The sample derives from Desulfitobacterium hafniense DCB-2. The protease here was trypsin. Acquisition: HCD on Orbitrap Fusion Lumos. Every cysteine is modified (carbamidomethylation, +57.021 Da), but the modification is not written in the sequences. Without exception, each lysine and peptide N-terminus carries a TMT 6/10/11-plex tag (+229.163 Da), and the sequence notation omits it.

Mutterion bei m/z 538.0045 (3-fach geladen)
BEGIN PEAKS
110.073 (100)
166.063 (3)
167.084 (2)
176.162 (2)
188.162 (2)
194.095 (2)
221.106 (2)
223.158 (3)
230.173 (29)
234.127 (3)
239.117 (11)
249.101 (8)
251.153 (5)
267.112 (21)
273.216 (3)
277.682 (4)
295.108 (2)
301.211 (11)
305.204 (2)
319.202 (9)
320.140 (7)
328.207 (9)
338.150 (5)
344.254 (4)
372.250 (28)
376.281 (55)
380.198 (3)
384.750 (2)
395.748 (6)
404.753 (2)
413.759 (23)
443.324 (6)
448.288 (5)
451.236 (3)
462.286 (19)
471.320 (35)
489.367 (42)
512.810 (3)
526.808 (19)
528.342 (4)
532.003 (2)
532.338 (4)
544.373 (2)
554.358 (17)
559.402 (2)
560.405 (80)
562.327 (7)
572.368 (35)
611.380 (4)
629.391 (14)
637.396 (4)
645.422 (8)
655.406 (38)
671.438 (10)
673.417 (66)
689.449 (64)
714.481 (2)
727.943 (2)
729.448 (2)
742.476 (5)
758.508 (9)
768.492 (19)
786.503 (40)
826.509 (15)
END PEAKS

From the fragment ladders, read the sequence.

Precursor neutral mass is 1610.992 Da (m/z 538.0045, charge state 3+).

Reading the y ions from the C-terminus, with water plus a proton (19.018) as the start:
y1 376.281: +357.263 = K(+229.16)
y2 489.367: +113.086 = L/I
y3 560.405: +71.038 = A
y4 689.449: +129.044 = E
y5 826.509: +137.060 = H
Delta mass, final y ion to intact peptide (MH+): 785.49 = a stretch of undetermined residues

b ions in order from the N-terminus, measured from a proton (1.007):
b1 301.211: +300.204 = A with the terminal +229.16
b2 372.250: +71.039 = A
b3 471.320: +99.070 = V
b4 572.368: +101.048 = T
b5 673.417: +101.049 = T
b6 786.503: +113.086 = L/I

The peptide assignment is AAVTTLHEALK, for which the calculated mass is 1610.976 Da. Caveat: nothing in these steps tells L from I.

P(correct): 99%
Peaks accounted for: y1+ +K at 376.281; y2+ +L at 489.367; y3+ +A at 560.405; y4+ +E at 689.449; y5+ +H at 826.509; y5++ at 413.759; b1+ +A at 301.211; b2+ +A at 372.250; b3+ +V at 471.320; b4+ +T at 572.368; b5+ +T at 673.417; b6+ +L at 786.503; b7++ +H at 462.286; b8++ +E at 526.808; b9++ +A at 562.327; y4-H2O+ at 671.438; y5-H2O++ at 404.753; b4-H2O+ at 554.358; b5-H2O+ at 655.406; b6-H2O+ at 768.492; a1+ at 273.216; a2+ at 344.254; a3+ at 443.324; a4+ at 544.373; a5+ at 645.422; a6+ at 758.508; prec-H2O+++ at 532.003; internal LH-CO at 223.158; internal HE-CO at 239.117; internal HE-H2O at 249.101; internal LH at 251.153; internal HE at 267.112; internal HEA-H2O at 320.140; internal HEA at 338.150; internal LHE at 380.198; internal LHEA at 451.236; H immonium at 110.073; intact tag at 230.173